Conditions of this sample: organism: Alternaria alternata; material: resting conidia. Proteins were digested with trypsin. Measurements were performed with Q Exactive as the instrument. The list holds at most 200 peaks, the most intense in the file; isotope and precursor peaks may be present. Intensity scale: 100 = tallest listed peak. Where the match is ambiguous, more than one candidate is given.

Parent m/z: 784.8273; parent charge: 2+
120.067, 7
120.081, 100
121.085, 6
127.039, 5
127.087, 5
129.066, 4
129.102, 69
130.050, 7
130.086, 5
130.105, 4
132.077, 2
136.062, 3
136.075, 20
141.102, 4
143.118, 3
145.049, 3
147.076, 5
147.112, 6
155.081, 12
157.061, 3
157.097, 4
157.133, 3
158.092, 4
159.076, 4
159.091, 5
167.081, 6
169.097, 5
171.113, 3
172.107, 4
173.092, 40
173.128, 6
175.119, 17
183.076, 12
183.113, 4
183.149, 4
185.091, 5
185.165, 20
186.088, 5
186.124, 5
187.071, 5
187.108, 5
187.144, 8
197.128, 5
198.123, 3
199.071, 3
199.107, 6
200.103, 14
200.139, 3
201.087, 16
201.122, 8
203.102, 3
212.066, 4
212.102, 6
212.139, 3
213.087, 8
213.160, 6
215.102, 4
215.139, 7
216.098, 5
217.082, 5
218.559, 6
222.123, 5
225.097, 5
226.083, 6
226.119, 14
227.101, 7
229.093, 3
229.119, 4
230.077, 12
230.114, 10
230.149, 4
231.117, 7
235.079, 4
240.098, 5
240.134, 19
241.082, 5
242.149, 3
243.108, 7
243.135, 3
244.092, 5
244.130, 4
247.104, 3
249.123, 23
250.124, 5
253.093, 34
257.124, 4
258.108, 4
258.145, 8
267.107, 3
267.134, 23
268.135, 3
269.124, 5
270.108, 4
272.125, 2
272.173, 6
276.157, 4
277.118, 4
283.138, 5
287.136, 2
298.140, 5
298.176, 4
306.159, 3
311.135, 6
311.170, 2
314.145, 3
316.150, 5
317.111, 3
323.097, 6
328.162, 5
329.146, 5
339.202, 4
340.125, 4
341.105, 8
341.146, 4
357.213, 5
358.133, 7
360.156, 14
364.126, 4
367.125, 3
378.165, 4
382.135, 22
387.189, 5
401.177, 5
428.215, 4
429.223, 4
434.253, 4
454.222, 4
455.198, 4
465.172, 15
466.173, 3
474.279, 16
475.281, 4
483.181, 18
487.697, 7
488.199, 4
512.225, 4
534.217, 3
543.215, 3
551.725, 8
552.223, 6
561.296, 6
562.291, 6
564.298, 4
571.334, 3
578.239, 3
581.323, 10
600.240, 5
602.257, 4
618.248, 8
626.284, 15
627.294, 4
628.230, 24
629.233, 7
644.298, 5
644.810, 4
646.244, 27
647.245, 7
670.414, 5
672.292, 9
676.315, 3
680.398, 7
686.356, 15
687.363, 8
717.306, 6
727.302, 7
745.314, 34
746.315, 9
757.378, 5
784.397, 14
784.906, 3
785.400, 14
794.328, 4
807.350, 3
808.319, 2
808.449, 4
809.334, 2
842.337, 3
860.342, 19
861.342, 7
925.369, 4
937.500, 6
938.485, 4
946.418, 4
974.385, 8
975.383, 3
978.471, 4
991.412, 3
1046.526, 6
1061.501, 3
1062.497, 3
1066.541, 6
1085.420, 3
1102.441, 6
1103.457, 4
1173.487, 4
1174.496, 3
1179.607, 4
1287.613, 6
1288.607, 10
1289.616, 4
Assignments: 120.067 y1 | 120.081 imm. F | 121.085 imm. F isotope | 136.075 imm. Y | 225.097 a2 | 235.079 b2-H2O | 249.123 y2-H2O | 253.093 b2 | 267.134 y2 | 268.135 y2 isotope | 314.145 int NQA | 329.146 int VDN | 358.133 int DNQ | 364.126 b3-H2O | 378.165 y3-H2O | 382.135 b3 | 465.172 b4-H2O | 466.173 b4-H2O isotope | 483.181 b4 | 487.697 b8 2+ | 488.199 b8 2+ isotope | 543.215 b9-NH3 2+ | 551.725 b9 2+ | 552.223 b9 2+ isotope | 578.239 y5-NH3 | 618.248 a5 | 628.230 b5-H2O | 629.233 b5-H2O isotope | 646.244 b5 | 647.245 b5 isotope | 745.314 b6 | 746.315 b6 isotope | 842.337 b7-H2O | 860.342 b7 | 861.342 b7 isotope | 974.385 b8 | 975.383 b8 isotope | 1085.420 b9-NH3 | 1102.441 b9 | 1173.487 b10 | 1174.496 b10 isotope
What it could be:
* DHETYVDNQAEFT	0.99
PTMs: none
Precursor error: -1.7 ppm
Share of listed intensity explained: 34%
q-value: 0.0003
Precursor neutral mass: 1567.640 Da
Peptide ends: one end was not made by the enzyme